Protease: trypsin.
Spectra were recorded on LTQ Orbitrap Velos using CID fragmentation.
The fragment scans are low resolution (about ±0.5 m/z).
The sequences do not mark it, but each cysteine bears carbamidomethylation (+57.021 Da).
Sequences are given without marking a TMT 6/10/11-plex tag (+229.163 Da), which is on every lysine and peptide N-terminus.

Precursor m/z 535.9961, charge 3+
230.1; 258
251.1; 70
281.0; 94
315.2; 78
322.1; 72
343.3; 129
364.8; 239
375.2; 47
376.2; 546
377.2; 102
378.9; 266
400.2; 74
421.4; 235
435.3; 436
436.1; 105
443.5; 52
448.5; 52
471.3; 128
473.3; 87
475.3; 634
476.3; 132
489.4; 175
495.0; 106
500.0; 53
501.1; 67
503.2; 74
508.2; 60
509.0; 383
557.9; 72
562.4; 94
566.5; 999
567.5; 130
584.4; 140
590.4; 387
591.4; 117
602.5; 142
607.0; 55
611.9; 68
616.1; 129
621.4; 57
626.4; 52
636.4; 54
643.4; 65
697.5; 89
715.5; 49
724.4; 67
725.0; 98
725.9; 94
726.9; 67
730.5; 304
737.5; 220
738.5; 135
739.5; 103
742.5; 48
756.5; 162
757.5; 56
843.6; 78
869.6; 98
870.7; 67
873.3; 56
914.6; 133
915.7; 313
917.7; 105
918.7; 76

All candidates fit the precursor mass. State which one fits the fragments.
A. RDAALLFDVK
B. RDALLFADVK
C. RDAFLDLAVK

Answer: A (RDAALLFDVK).

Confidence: 0.99
Fragment ions: y1 at 376.2, y1 13C at 377.2, b5++ at 378.9, b6++ at 435.3, a2 or y6-H2O++ at 473.3, y2 at 475.3, y2 13C at 476.3, b7++ at 509.0, b8++ at 566.5, y3 at 590.4, y3 13C at 591.4, b9++ at 616.1, b4-NH3 at 626.4, b4 at 643.4, y4 at 737.5, b5 at 756.5, b5 13C at 757.5, b6 at 869.6, b6 13C at 870.7